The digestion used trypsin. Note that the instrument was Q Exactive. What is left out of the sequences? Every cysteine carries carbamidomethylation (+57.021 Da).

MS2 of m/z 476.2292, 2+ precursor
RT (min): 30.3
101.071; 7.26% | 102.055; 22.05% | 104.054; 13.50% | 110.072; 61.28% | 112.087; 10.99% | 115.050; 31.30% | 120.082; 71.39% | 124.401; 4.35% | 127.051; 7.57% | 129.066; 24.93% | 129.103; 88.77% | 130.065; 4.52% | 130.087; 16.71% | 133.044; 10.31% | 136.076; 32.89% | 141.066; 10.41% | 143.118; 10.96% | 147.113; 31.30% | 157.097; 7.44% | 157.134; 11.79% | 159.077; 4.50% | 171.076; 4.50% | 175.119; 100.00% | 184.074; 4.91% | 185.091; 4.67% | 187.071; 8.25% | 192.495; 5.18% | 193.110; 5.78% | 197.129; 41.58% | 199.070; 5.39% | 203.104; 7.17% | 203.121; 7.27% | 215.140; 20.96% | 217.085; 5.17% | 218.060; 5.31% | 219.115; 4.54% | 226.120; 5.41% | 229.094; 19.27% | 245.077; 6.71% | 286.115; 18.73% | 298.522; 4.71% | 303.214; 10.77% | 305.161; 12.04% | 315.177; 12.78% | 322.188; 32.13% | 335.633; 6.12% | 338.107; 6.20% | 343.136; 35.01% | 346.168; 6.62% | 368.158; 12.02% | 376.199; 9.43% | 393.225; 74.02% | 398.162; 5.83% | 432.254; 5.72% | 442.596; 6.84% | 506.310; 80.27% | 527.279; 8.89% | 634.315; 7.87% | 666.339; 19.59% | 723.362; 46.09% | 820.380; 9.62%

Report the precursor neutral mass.
950.444 Da, from (m/z − 1.00728) × 2.

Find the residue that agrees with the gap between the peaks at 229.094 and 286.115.
Between the peaks lies a gap of 57.021, matching glycine (G), for which the residue mass is 57.021.

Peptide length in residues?
It contains 9 residues.

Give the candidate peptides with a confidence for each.
1) GGNGCIAFR | near certain

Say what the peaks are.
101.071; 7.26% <unassigned> | 102.055; 22.05% <unassigned> | 104.054; 13.50% <unassigned> | 110.072; 61.28% <unassigned> | 112.087; 10.99% <immonium R-NH3> | 115.050; 31.30% <b2> | 120.082; 71.39% <immonium F> | 124.401; 4.35% <unassigned> | 127.051; 7.57% <unassigned> | 129.066; 24.93% <unassigned> | 129.103; 88.77% <unassigned> | 130.065; 4.52% <unassigned> | 130.087; 16.71% <unassigned> | 133.044; 10.31% <immonium C(cam)> | 136.076; 32.89% <unassigned> | 141.066; 10.41% <unassigned> | 143.118; 10.96% <unassigned> | 147.113; 31.30% <unassigned> | 157.097; 7.44% <unassigned> | 157.134; 11.79% <unassigned> | 159.077; 4.50% <unassigned> | 171.076; 4.50% <unassigned> | 175.119; 100.00% <y1> | 184.074; 4.91% <unassigned> | 185.091; 4.67% <unassigned> | 187.071; 8.25% <unassigned> | 192.495; 5.18% <unassigned> | 193.110; 5.78% <unassigned> | 197.129; 41.58% <unassigned> | 199.070; 5.39% <unassigned> | 203.104; 7.17% <unassigned> | 203.121; 7.27% <unassigned> | 215.140; 20.96% <unassigned> | 217.085; 5.17% <unassigned> | 218.060; 5.31% <int(GC)> | 219.115; 4.54% <int(AF)> | 226.120; 5.41% <unassigned> | 229.094; 19.27% <b3> | 245.077; 6.71% <unassigned> | 286.115; 18.73% <b4> | 298.522; 4.71% <unassigned> | 303.214; 10.77% <unassigned> | 305.161; 12.04% <y2-NH3> | 315.177; 12.78% <unassigned> | 322.188; 32.13% <y2> | 335.633; 6.12% <unassigned> | 338.107; 6.20% <unassigned> | 343.136; 35.01% <unassigned> | 346.168; 6.62% <unassigned> | 368.158; 12.02% <unassigned> | 376.199; 9.43% <y3-NH3> | 393.225; 74.02% <y3> | 398.162; 5.83% <unassigned> | 432.254; 5.72% <unassigned> | 442.596; 6.84% <unassigned> | 506.310; 80.27% <y4> | 527.279; 8.89% <unassigned> | 634.315; 7.87% <unassigned> | 666.339; 19.59% <y5> | 723.362; 46.09% <y6> | 820.380; 9.62% <y7-NH3>

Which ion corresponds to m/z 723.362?
The ion at m/z 723.362 is y6, corresponding to the last 6 residues (GCIAFR), charge 1+.